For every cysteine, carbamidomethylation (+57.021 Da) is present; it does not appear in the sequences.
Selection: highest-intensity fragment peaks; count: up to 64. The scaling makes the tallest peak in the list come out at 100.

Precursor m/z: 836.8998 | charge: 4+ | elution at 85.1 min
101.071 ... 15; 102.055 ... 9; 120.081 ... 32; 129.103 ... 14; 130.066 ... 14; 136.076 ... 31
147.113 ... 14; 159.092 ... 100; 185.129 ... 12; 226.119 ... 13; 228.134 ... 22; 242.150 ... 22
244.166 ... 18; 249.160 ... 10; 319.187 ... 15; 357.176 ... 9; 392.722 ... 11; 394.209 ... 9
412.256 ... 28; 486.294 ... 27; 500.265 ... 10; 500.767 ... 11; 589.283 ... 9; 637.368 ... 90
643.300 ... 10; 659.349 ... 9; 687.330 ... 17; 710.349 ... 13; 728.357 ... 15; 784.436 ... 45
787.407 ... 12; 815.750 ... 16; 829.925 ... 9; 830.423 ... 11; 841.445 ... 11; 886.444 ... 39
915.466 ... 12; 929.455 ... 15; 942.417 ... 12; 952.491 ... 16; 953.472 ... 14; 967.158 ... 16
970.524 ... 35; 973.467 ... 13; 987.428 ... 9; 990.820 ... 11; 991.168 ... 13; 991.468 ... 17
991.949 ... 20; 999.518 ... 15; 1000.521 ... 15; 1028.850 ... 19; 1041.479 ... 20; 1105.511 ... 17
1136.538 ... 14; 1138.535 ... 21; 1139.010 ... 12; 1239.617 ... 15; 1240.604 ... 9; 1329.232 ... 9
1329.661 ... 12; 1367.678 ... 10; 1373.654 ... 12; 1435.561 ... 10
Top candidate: GAIADTQAIADACSSGHVAGYSGDVWFPQPAPK, 0.90
Elemental formula: C147H218N40O48S
Share of listed intensity explained: 47%
Cleavages seen: 9 of 32
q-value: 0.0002
Order not shown by the fragments: G1-I3, A4-A8, A10-V25, P28-Q29, P30-A31
Labelled peaks: 101.071 = a2; 120.081 = immonium F; 129.103 = y1-H2O; 136.076 = immonium Y; 147.113 = y1; 159.092 = immonium W; 185.129 = AI internal; 226.119 = PQ internal; 242.150 = b3; 244.166 = y2; 319.187 = y6++; 392.722 = y7++; 394.209 = PQPA internal; 412.256 = y4; 637.368 = y6; 710.349 = b8-H2O; 728.357 = b8; 784.436 = y7; 841.445 = b9; 970.524 = y8
Likely also present: LNECQLNNLNALEPDHRVESEGGLIQTWNSQHPELK (5+), giving 228.134 = b2; 357.176 = b3; 486.294 = y4; 952.491 = y8; 1239.617 = y10; 1367.678 = y11

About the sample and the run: Sample conditions: material: tempeh; extract: SDS lysate, S-Trap tryptic peptides. Proteolysis: trypsin. Precursors were fragmented using HCD; instrument: Orbitrap Exploris 480.